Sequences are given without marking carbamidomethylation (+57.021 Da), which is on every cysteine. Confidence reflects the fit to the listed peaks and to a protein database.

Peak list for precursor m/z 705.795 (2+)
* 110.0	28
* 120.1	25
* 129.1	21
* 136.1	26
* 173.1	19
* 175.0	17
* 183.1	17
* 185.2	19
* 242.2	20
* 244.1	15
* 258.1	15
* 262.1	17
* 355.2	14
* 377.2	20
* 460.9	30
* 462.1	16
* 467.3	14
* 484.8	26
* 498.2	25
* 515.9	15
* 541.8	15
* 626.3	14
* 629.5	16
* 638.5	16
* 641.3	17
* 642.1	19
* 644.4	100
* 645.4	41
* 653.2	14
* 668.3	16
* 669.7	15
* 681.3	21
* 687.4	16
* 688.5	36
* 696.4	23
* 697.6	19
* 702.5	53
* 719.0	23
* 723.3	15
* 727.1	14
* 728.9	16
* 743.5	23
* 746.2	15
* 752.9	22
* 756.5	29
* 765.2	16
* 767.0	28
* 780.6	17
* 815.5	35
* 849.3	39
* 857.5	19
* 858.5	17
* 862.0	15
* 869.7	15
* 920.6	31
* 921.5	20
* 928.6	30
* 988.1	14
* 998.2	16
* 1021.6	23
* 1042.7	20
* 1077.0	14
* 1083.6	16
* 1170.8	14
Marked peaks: {"262.1": "y2 +DK", "377.2": "y3 +D", "644.4": "y6 +PGI", "743.5": "y7 +V", "1021.6": "y9 +YD", "173.1": "b2 +N(deam)G", "668.3": "b6", "129.1": "y1-H2O", "244.1": "y2-H2O", "136.1": "imm. Y", "645.4": "y6 iso1"}
Likeliest peptide: N(deam)GGCYDVPGIDDK (confidence 98%)
Formula: C58H87N15O24S | Share of listed intensity explained: 23% | Backbone bonds with an ion: 6 of 12 | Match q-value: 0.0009 | Species: Toxoplasma gondii | Precursor neutral mass: 1409.575 Da | Order not shown by the fragments: N1-G2, G3-C4, Y5-D6, P8-I10, D12-K13

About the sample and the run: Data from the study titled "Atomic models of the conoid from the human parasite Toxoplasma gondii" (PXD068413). This one is from Toxoplasma gondii. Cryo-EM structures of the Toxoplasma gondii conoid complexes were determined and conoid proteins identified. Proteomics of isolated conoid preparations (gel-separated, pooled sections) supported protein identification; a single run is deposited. The protease used was trypsin. Mass spectrometer: Orbitrap Eclipse. Fragment m/z values are accurate only to about 0.5.